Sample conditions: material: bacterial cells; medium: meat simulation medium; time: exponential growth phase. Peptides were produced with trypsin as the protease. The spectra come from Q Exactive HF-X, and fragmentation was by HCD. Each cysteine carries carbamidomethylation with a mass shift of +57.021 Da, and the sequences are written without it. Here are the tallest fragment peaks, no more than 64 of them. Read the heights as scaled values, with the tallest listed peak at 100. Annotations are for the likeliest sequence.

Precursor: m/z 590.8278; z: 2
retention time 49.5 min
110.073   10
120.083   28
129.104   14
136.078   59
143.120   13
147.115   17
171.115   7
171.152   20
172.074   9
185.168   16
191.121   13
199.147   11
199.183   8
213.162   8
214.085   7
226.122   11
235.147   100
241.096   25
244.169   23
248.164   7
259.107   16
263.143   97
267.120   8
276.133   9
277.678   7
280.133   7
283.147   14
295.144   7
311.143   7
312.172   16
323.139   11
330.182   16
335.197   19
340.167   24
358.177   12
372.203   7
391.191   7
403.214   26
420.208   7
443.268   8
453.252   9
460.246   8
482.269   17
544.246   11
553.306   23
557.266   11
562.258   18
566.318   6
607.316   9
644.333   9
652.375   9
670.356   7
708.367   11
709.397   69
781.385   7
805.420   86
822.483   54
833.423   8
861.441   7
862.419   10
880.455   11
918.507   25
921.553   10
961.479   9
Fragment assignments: 147.115 = y1 +K, 244.169 = y2 +P, 460.246 = y4 +SE, 607.316 = y5 +F, 708.367 = y6 +T, 805.420 = y7 +P, 403.214 = y7++, 918.507 = y8 +L, 263.143 = b2 +VY, 129.104 = y1-H2O, 235.147 = a2, 562.258 = internal PTFSE, 120.083 = immonium F, 136.078 = immonium Y
Candidates:
- VYLPTFSEPK: good
Theoretical neutral mass: 1179.6176 Da
Precursor mass error: +19.9 ppm
Matched intensity: 44%
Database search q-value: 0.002
Protein: Beta-lactamase-related domain-containing protein (CKN69_01265, A0A7Z8D1U5)
Residues: 86-95
Precursor neutral mass: 1179.641 Da
Residues the ladder does not order: V1-Y2, S7-E8
Further peaks fit a co-eluting peptide: GGGSVLGVAFSTK (2+, m/z 590.32): 172.074 = b3, 248.164 = y2, 259.107 = b4, 335.197 = y3, 358.177 = b5, 482.269 = y4, 553.306 = y5, 652.375 = y6, 709.397 = y7, 822.483 = y8, 921.553 = y9